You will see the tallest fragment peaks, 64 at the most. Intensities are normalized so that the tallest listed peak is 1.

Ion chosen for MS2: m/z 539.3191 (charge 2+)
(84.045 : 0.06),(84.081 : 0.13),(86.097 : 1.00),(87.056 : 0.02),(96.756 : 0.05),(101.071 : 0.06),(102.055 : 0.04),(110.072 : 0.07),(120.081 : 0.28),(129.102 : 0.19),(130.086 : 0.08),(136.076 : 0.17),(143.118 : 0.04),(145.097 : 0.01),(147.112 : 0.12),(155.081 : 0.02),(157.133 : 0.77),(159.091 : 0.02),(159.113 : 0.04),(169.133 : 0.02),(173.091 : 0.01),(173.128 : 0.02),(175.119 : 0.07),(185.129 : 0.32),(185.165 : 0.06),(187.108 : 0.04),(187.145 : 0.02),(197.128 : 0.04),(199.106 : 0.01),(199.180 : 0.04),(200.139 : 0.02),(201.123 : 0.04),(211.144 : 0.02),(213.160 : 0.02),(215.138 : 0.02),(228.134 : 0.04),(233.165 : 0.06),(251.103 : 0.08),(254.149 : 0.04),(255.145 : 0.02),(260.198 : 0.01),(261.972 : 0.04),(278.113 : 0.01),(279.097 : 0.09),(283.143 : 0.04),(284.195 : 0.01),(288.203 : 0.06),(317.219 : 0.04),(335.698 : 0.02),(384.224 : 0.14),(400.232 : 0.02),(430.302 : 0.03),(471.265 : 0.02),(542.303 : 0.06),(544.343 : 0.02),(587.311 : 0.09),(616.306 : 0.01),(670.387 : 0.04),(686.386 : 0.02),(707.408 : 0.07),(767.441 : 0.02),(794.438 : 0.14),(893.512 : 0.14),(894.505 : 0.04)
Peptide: AIVSYNLGLK (confident)
Modified residues: none | Calculated mass: 1076.6230 Da | Precursor mass error: +0.6 ppm | Explained intensity: 66% | Bond coverage: 8 of 9 | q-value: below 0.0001 | Measured neutral mass: 1076.624 Da
Fragment ions:
ion	m/z
imm L/I	86.10
a2	157.13
b2	185.13
y1-H2O	129.10
imm Y	136.08
y8	893.51
y7	794.44
imm K-NH3	84.08
y1	147.11
y1-NH3	130.09
int. SY	251.10
y6	707.41
int. IV-CO	185.17
int. VS	187.11
int. VS-CO	159.11
y3	317.22
int. NL	228.13
y4	430.30
imm N	87.06
int. IV	213.16
int. NL-CO	200.14
y5	544.34
int. YN	278.11
b3	284.20
y2	260.20

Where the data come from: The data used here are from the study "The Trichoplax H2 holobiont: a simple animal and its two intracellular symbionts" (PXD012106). This one is from Trichoplax sp. H2. Metaproteomics of whole Trichoplax H2 animals hosting two intracellular bacterial symbionts. Pooled samples of 10 or 30 individuals were analysed to characterise symbiont physiology. No experimental contrast between conditions is designed. Sample conditions: material: whole animals. Cleavage enzyme: trypsin. Spectra were recorded on Q Exactive using HCD fragmentation.